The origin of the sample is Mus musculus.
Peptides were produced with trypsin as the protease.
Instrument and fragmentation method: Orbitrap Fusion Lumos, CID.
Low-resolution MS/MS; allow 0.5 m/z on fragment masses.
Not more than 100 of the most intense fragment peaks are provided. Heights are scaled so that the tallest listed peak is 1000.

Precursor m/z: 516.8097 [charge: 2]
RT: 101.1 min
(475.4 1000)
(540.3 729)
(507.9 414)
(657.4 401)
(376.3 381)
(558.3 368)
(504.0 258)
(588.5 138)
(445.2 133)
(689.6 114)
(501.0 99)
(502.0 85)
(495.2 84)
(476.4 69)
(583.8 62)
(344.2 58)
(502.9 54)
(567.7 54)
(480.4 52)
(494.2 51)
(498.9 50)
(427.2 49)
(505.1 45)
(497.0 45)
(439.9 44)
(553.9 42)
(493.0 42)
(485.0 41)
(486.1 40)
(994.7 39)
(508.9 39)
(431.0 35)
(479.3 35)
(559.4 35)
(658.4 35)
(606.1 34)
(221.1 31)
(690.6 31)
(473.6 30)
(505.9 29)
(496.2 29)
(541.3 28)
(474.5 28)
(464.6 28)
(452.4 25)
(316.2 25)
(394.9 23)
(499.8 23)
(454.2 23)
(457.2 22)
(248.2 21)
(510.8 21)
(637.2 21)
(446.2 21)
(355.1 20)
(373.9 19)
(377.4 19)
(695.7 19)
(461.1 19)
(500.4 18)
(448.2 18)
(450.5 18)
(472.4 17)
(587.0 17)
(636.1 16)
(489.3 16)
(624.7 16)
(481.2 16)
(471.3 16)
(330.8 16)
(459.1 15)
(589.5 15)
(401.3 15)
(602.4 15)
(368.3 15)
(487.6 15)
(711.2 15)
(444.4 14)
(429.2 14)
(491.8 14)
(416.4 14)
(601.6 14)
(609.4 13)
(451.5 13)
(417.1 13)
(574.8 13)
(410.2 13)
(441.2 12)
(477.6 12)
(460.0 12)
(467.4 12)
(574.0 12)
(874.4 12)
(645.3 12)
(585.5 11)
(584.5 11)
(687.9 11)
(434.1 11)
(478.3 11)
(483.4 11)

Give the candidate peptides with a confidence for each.
(+42.01)-SDVTIVK(+229.16) (high, 99%)

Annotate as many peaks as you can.
- a3+, 316.2
- b3+, 344.2
- y1+, 376.3
- y1+ 13C, 377.4
- y5++, 394.9
- b4-H2O+, 427.2
- b4+, 445.2
- b4+ 13C, 446.2
- y2+, 475.4
- y2+ 13C, 476.4
- p-H2O++, 507.9
- b5-H2O+, 540.3
- b5-H2O+ 13C, 541.3
- b5+, 558.3
- b5+ 13C, 559.4
- y3+, 588.5
- y3+ 13C, 589.5
- b6+, 657.4
- b6+ 13C, 658.4
- y4+, 689.6
- y4+ 13C, 690.6

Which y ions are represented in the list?
y1, y2, y3, y4 and y5.

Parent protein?
RAC-gamma serine/threonine-protein kinase (Akt3, Q9WUA6), residues 2 to 8.

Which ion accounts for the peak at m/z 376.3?
mz=376.3; ion=y1+; description=the last residue (K), charge 1+

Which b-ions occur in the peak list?
b3, b4, b5 and b6.